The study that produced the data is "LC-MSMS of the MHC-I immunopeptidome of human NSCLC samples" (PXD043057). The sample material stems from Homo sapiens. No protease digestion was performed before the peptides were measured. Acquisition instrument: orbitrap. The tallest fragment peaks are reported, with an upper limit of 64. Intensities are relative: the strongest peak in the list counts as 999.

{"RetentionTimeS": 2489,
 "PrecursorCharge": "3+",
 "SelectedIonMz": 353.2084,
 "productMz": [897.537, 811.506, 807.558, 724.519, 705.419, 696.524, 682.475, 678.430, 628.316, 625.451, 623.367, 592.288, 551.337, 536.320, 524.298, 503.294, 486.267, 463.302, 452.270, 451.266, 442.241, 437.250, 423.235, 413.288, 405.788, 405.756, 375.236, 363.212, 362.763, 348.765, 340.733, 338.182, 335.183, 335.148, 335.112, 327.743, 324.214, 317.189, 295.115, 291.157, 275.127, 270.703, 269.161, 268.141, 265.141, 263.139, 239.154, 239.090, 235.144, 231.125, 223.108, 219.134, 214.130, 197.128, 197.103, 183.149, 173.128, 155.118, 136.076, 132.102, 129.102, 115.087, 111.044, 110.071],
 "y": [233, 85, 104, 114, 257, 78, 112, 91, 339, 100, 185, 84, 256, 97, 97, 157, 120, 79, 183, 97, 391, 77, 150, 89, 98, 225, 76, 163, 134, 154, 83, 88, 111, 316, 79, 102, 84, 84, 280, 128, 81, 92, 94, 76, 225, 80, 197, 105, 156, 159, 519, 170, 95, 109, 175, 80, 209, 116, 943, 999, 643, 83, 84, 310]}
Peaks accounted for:
mz,ion
132.102,y1+
219.134,y2+
375.236,y3+
503.294,y4+
214.130,b2+
442.241,b4+
486.267,y4-NH3+
197.103,b2-NH3+
269.161,b5-H2O++
Proposed peptides:
1. GRLDLQRSL - near certain, 99%
PTMs: none
Chemical formula: C44H80N16O14
Calculated monoisotopic mass: 1056.6040 Da
Explained intensity: 20%
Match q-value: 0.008
Protein match: Protein FAM53B (FAM53B, Q14153)
Protein positions: 221-229
Neutral mass: 1056.603 Da
Residues whose order the peaks leave open: G1-R2, L3-D4